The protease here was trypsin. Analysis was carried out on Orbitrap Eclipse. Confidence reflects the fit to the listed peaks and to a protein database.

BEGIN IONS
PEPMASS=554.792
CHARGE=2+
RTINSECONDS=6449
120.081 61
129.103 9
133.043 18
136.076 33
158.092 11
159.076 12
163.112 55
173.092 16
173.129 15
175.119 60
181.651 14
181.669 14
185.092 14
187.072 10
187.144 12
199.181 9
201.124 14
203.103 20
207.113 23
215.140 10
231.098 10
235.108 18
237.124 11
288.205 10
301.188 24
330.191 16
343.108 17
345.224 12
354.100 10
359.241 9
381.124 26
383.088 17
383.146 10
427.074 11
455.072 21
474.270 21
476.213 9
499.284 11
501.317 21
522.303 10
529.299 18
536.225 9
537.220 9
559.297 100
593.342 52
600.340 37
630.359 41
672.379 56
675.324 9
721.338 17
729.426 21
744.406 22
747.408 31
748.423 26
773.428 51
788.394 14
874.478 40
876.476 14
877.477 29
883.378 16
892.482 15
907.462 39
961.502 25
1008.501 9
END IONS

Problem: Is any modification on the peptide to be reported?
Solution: None.

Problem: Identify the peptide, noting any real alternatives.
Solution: FSTTIGNVNR (confidence 0.99)

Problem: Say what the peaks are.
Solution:
559.297,y5
120.081,imm(F)
175.119,y1
672.379,y6
773.428,y7
874.478,y8
961.502,y9
207.113,a2
235.108,b2
158.092,y1-NH3
Apparently also in the isolation window: VTYNGVEIGR (2+, m/z 554.29): b2 201.124, y3 345.224, y4 474.270, y6 630.359, y8 907.462